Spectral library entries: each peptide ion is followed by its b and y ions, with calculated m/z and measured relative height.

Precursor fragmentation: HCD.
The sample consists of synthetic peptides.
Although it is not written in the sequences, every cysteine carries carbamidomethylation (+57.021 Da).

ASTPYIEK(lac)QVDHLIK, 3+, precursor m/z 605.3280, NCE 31
147.113[811] <y1>;
159.076[430] <b2>;
187.144[90] <y3²⁺>;
255.674[26] <y4²⁺>;
260.197[168] <y2>;
313.187[29] <y5²⁺>;
357.177[29] <b4>;
362.721[151] <y6²⁺>;
373.281[113] <y3>;
426.751[12] <y7²⁺>;
510.340[152] <y4>;
526.809[86] <y8²⁺>;
595.309[49] <b10²⁺>;
625.367[331] <y5>;
633.324[108] <b6>;
647.872[80] <y10²⁺>;
652.822[19] <b11²⁺>;
724.435[223] <y6>;
729.404[384] <y11²⁺>;
762.367[22] <b7>;
777.930[999] <y12²⁺>;
852.494[275] <y7>;
1052.610[52] <y8>;
1181.652[203] <y9>;
1294.737[123] <y10>;
1457.800[36] <y11>

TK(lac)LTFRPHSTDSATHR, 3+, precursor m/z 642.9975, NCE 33
175.119[190] <y1>;
302.171[335] <b2>;
415.255[52] <b3>;
571.295[170] <y5>;
632.811[40] <y11²⁺>;
686.322[42] <y6>;
706.345[146] <y12²⁺>;
756.869[428] <y13²⁺>;
757.884[125] <b13²⁺>;
787.369[30] <y7>;
813.411[999] <y14²⁺>;
874.401[61] <y8>;
913.469[41] <y15²⁺>;
1108.513[29] <y10>

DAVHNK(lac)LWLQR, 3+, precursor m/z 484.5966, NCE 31
175.119[481] <y1>;
187.071[116] <b2>;
208.634[30] <y3²⁺>;
212.103[27] <b4²⁺>;
269.124[43] <b5²⁺>;
301.674[59] <y4²⁺>;
303.178[372] <y2>;
358.216[36] <y5²⁺>;
369.182[364] <b6²⁺>;
416.262[605] <y3>;
423.199[168] <b4>;
518.764[12] <b8²⁺>;
537.242[111] <b5>;
583.825[85] <y8²⁺>;
602.341[999] <y4>;
633.359[92] <y9²⁺>;
668.878[14] <y10²⁺>;
715.425[153] <y5>;
737.358[466] <b6>;
850.442[207] <b7>;
915.541[8] <y6>;
1029.584[51] <y7>;
1036.521[17] <b8>;
1149.605[5] <b9>